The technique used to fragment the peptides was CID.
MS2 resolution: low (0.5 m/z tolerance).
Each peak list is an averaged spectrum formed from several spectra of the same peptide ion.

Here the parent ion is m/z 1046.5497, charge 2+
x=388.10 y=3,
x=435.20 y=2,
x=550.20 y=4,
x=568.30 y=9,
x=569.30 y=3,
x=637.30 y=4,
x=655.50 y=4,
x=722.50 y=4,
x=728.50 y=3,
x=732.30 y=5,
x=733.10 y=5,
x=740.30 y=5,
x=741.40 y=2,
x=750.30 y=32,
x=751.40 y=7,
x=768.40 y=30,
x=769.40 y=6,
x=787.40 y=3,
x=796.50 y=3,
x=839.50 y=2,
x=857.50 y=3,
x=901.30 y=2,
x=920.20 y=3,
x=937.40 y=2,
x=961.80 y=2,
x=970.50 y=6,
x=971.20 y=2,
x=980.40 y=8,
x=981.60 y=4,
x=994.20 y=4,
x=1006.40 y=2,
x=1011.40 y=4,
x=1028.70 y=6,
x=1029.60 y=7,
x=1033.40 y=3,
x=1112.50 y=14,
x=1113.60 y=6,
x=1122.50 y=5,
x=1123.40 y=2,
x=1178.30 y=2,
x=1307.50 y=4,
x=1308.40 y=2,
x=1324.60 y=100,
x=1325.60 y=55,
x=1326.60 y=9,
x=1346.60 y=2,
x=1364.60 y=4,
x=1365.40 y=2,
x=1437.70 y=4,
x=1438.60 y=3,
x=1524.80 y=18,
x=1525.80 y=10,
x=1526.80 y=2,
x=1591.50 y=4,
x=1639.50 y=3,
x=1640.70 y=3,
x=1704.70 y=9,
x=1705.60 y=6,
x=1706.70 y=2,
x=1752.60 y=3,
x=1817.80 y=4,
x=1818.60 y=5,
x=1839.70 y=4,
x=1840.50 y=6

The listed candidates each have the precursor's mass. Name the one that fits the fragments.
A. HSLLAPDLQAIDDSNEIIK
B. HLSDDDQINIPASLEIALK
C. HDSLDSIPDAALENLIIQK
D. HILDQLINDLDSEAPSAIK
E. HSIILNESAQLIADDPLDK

The answer is C. Matching b and y ions: 0 for A, 3 for B, 23 for C, 0 for D and 0 for E.

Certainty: firm
Ion assignments: 388.10 = y3+; 728.50 = y6+; 857.50 = y7+; 970.50 = y8+; 1112.50 = y10+; 1324.60 = y12+; 1437.70 = y13+; 1524.80 = y14+; 568.30 = b5+; 768.40 = b7+; 980.40 = b9+; 1122.50 = b11+; 1364.60 = b13+; 1704.70 = b16+; 1817.80 = b17+; 839.50 = y7-H2O+; 435.20 = b4-H2O+; 550.20 = b5-H2O+; 637.30 = b6-H2O+; 750.30 = b7-H2O+; 1033.40 = b10-H2O+; 1346.60 = b13-H2O+; 740.30 = a7+; 569.30 = b5+ isotope; 751.40 = b7-H2O+ isotope; 769.40 = b7+ isotope; 981.60 = b9+ isotope; 1113.60 = y10+ isotope; 1123.40 = b11+ isotope; 1325.60 = y12+ isotope; 1365.40 = b13+ isotope; 1438.60 = y13+ isotope; 1525.80 = y14+ isotope; 1705.60 = b16+ isotope